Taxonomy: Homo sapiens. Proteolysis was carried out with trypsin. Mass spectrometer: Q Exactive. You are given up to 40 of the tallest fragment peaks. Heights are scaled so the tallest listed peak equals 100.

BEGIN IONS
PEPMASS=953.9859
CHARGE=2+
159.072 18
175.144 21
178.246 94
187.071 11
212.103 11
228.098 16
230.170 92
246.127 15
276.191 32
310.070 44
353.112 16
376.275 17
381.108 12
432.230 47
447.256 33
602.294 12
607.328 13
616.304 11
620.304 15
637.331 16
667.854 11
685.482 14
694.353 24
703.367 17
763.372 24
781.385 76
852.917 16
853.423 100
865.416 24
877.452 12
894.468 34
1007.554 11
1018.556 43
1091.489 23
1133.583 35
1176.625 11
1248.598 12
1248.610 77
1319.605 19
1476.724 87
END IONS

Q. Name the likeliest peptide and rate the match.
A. [TMT6plex]-SDNK[TMT6plex]DDDIDIDAI
Probability correct: 99%

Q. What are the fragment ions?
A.
230.17	intact tag
1476.72	b9
1248.61	b7
432.23	b2
1018.56	b5
1133.58	b6
852.92	b11++

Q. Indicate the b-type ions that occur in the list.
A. b2, b5, b6, b7, b9 and b11.

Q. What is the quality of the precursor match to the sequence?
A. Expected m/z 953.9859; deviation 0.0 ppm.

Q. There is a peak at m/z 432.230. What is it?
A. At m/z 432.230 the ion is b2, which denotes the first 2 residues (SD), charge 1+.